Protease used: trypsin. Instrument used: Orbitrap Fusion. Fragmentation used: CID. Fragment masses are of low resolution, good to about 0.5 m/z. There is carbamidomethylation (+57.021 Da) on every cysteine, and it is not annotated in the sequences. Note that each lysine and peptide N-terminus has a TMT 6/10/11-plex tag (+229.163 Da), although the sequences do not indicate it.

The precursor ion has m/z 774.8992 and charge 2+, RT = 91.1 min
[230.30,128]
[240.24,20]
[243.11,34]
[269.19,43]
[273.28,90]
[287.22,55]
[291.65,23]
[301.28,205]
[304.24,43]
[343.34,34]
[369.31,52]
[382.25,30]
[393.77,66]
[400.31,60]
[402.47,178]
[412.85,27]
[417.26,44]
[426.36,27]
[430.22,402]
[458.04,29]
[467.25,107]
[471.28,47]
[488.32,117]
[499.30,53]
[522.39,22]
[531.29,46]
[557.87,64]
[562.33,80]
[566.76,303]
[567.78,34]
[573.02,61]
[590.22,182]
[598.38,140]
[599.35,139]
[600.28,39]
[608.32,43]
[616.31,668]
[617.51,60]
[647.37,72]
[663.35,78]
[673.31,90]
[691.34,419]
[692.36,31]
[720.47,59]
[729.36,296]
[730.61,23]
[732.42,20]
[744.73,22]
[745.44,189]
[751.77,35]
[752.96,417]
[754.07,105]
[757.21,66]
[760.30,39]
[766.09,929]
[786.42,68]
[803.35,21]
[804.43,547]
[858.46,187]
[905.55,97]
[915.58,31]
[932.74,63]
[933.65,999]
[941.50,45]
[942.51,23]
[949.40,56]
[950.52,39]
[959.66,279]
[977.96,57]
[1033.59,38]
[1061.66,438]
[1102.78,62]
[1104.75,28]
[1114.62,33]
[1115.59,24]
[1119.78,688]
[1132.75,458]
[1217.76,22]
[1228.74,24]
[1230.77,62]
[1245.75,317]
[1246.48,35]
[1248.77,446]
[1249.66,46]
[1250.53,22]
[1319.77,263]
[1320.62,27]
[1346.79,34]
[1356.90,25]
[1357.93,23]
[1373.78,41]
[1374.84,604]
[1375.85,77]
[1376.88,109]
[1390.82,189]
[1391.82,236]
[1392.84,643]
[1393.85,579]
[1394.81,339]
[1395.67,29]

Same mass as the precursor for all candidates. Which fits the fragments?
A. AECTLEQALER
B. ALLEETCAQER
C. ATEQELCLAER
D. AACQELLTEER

Option A. Looking at matched b and y ions, we get 19 for A, 8 for B, 9 for C and 7 for D.

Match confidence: near certain, 99%
Explained peaks:
ion	m/z
y2 +ER	304.24
y3 +L	417.26
y4 +A	488.32
y5 +Q	616.31
y6 +E	745.44
y7 +L	858.46
y8 +T	959.66
y9 +C	1119.78
y10 +E	1248.77
b1 +A	301.28
b2 +E	430.22
b3 +C	590.22
b4 +T	691.34
b5 +L	804.43
b6 +E	933.65
b7 +Q	1061.66
b8 +A	1132.75
b9 +L	1245.75
b10 +E	1374.84
y2-NH3	287.22
y3-NH3	400.31
y5-H2O	598.38
y10-H2O	1230.77
b4-H2O	673.31
b5-H2O	786.42
b6-H2O	915.58
b8-H2O	1114.62
b9-NH3	1228.74
b10-H2O	1356.90
a1	273.28
a2	402.47
a3	562.33
a4	663.35
a6	905.55
a9	1217.76
a10	1346.79
p-H2O++	766.09
y5 isotope	617.51
b4 isotope	692.36
y10 isotope	1249.66
b10-H2O isotope	1357.93
b10 isotope	1375.85